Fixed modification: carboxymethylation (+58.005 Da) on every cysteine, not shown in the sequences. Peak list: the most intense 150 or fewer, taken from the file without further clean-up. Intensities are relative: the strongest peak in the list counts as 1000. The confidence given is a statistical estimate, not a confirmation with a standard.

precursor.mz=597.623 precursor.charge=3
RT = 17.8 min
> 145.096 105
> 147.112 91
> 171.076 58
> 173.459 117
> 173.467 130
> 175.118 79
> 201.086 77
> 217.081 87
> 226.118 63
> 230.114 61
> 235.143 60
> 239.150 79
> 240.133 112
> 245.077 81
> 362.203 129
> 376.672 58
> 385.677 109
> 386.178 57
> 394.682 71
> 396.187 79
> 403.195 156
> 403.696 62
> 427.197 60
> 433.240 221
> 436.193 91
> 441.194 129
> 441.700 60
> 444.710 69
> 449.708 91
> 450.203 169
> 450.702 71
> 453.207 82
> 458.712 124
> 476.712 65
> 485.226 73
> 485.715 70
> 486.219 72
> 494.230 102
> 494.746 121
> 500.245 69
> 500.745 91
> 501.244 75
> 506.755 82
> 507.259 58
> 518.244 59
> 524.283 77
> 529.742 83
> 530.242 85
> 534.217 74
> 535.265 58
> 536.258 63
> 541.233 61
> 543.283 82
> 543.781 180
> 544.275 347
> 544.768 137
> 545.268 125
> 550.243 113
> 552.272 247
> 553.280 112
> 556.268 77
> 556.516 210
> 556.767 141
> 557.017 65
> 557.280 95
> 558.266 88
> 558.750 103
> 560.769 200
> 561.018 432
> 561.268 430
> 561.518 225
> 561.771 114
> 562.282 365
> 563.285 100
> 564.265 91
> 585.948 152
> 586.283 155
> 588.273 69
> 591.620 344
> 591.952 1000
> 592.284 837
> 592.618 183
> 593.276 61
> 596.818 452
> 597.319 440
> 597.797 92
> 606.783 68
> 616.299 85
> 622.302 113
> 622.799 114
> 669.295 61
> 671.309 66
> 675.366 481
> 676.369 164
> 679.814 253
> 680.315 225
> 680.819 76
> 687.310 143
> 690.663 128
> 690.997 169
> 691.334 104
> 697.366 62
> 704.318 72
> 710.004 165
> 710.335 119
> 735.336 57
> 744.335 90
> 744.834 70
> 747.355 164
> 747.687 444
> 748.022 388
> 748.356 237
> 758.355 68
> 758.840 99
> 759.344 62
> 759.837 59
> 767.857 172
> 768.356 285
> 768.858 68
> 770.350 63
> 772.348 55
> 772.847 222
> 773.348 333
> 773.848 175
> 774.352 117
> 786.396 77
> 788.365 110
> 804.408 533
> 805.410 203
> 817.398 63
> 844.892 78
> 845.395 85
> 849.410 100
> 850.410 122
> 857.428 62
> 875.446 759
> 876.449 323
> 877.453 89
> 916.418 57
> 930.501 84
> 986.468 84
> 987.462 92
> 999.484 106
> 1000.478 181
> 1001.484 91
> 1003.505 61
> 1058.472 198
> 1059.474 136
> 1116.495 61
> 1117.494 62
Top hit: HKYEETQAELEASQK (very likely)
Calculated monoisotopic mass: 1789.8483 Da
Share of listed intensity explained: 41%
Backbone bonds with an ion: 10 of 14
Stretches of unproven order: H1-E4, S13-Q14
Assignments: 147.112 is y1, 201.086 is internal AE, 230.114 is internal TQ, 362.203 is y3, 385.677 is b6-H2O++, 386.178 is b6-H2O++ 13C, 394.682 is b6++, 433.240 is y4, 449.708 is b7-H2O++, 450.203 is b7-NH3++, 450.702 is b7-NH3++ 13C, 458.712 is b7++, 485.226 is b8-H2O++, 485.715 is b8-NH3++, 486.219 is b8-NH3++ 13C, 494.230 is b8++, 544.275 is y5-H2O, 550.243 is b9-NH3++, 558.266 is b4, 558.750 is b9++, 562.282 is y5, 563.285 is y5 13C, 591.620 is p-H2O+++, 591.952 is p-NH3+++, 592.284 is p-NH3+++ 13C, 592.618 is p-NH3+++ 13C2, 606.783 is b10-NH3++, 669.295 is b5-H2O, 675.366 is y6, 676.369 is y6 13C, 679.814 is b11++, 680.315 is b11++ 13C, 680.819 is b11++ 13C2, 687.310 is b5, 770.350 is b6-H2O, 786.396 is y7-H2O, 804.408 is y7, 805.410 is y7 13C, 857.428 is y8-H2O, 875.446 is y8, 876.449 is y8 13C, 877.453 is y8 13C2, 916.418 is b7, 986.468 is y9-NH3, 1003.505 is y9, 1116.495 is b9, 1117.494 is b9 13C

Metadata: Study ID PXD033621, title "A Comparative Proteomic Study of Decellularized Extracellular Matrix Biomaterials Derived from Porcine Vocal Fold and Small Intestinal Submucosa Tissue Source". Biological source: Sus scrofa. Sample details: material: vocal fold; treatment: decellularized. Proteolysis: trypsin. These spectra were measured on Orbitrap Fusion.